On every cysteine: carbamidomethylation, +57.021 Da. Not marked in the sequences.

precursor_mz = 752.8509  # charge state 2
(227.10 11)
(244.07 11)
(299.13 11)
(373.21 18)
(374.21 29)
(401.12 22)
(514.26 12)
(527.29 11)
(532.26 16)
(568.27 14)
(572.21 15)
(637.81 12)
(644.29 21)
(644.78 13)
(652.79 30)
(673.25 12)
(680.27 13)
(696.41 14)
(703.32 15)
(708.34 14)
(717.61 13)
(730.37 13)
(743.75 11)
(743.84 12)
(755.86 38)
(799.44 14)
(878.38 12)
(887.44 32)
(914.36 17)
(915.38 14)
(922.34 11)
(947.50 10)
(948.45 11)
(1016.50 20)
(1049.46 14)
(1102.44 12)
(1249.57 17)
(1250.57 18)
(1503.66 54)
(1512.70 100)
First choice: VTQCEASENIPEK
Match probability: 0.90
Modified residues: only the fixed ones
Elemental formula: C61H101N17O25S
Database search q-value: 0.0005
Protein's organism: Mus musculus
Precursor neutral mass: 1503.687 Da
Peak assignments: 373.21 is y(3) | 652.79 is y(11)^2 | 703.32 is y(12)^2 | 743.84 is p-18^2 | 887.44 is y(8)

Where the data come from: This sample is of Mus musculus origin. Sample details: material: sperm from caudal epididymis; time: 8 weeks old; multiplexed genotypes: Tmem232 knockout and wild type. Digest: trypsin. Instrument used: timsTOF Pro. Where isotope peaks gave a fragment's charge, it was converted to its singly charged m/z.